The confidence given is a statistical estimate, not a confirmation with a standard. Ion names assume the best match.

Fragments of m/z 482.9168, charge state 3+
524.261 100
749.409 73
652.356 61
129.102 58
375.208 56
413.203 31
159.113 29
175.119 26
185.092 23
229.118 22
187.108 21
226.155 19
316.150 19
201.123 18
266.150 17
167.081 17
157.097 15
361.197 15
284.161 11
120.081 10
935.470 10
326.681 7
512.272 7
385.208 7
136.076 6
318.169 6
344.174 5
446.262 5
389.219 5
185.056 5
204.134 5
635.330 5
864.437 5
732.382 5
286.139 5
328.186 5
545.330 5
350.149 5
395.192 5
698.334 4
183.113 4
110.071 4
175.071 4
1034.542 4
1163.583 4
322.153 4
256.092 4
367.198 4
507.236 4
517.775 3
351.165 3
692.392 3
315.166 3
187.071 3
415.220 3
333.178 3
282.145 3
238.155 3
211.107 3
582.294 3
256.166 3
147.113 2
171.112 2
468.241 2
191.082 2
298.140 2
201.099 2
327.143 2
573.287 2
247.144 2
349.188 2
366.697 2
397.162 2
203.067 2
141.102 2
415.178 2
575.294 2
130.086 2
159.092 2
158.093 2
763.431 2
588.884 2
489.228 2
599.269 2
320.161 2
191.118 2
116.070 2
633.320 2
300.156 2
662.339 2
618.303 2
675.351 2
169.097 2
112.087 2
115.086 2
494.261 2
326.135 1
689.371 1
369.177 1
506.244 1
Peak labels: y1 175.119 | y2 361.197 | y3 524.261 | y4 652.356 | y4^2 326.681 | y5 749.409 | y5^2 375.208 | y6 864.437 | y7 935.470 | y7^2 468.241 | y8 1034.542 | y8^2 517.775 | y9 1163.583 | y9^2 582.294 | y11^2 675.351 | b2 185.092 | b3 284.161 | b4 413.203 | b5 512.272 | b7 698.334 | y1-NH3 158.093 | y2-NH3 344.174 | y3-NH3 507.236 | y4-NH3 635.330 | y4-NH3^2 318.169 | y5-NH3 732.382 | y5-NH3^2 366.697 | y9-H2O^2 573.287 | b2-H2O 167.081 | b3-H2O 266.150 | b4-H2O 395.192 | b5-H2O 494.261 | a2 157.097 | a3 256.166 | a4 385.208 | internal SV-CO 159.113 | internal SV-H2O 169.097 | internal VA 171.112 | internal AD 187.071 | internal SV 187.108 | internal VE-CO 201.123 | internal VE-H2O 211.107 | internal PK 226.155 | internal VE 229.118 | internal EVA-H2O 282.145 | internal VAD 286.139 | internal SVE-H2O 298.140 | internal EVA 300.156 | internal SVE 316.150 | internal YW-CO 322.153 | internal VEV 328.186 | internal YW 350.149 | internal PKY 389.219 | internal SVEV 415.220 | internal PKYW 575.294 | imm R-NH3 112.087 | imm Y 136.076 | imm W 159.092
Sequence: PSVEVADPKYWR, probability 0.99
Modifications: none | Elemental formula: C67H99N17O19 | Theoretical neutral mass: 1445.7303 Da | Mass error: -1.2 ppm | Matched intensity: 81% | Bond coverage: 11 of 11 | Measured neutral mass: 1445.729 Da

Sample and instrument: The sample: run type: standard. Fragmented using HCD. Origin: chemical peptide synthesis.